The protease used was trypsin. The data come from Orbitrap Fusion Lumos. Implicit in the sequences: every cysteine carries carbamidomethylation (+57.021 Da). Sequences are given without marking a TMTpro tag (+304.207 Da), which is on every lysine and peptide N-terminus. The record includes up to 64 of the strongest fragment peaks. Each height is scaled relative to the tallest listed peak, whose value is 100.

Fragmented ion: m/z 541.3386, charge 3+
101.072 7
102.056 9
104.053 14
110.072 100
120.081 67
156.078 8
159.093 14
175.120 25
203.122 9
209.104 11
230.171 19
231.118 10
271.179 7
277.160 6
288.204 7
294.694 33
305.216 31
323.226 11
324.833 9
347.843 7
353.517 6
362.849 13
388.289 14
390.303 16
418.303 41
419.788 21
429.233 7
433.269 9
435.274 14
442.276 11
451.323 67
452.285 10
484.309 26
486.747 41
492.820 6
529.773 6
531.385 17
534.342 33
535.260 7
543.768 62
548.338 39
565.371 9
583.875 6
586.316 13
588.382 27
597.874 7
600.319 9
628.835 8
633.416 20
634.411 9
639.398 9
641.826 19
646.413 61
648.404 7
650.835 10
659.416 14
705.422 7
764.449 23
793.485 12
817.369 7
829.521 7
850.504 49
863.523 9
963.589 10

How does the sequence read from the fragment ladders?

In neutral form, the 3+ precursor at m/z 541.3386 has a mass of 1620.994 Da.

y fragments, read from the C-terminus, starting with one water and one proton (19.018):
y1 451.323: +432.305 = K(+304.21)
y2 588.382: +137.059 = H
y3 659.416: +71.034 = A
y5 829.521: +170.105 = a gap that may be A + V, or G + L/I (this step gives no order)
Gap between the last y ion and the whole peptide (MH+): 792.48 = a stretch of undetermined residues

b fragments, read from the N-terminus, starting with one proton (1.007):
b1 418.303: +417.296 = L/I with the terminal +304.21
b2 531.385: +113.082 = L/I
b3 646.413: +115.028 = D
b4 793.485: +147.072 = F
b5 850.504: +57.019 = G
b6 963.589: +113.085 = L/I
Gap from the last b ion to MH+ - H2O: 640.40 = a stretch of undetermined residues

The match is the peptide IIDFGLAHK. Its calculated mass is 1620.985 Da. The masses do not tell L from I, so that choice is not read from the ladders.

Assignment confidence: 0.99
Interpreted peaks: H immonium 110.072; F immonium 120.081; int(AH) 209.104; y2^2 294.694; whole tag 305.216; a1 390.303; b1 418.303; y1 451.323; b2 531.385; y2 588.382; b3 646.413; y3 659.416; b4 793.485; y5 829.521; b5 850.504; b6 963.589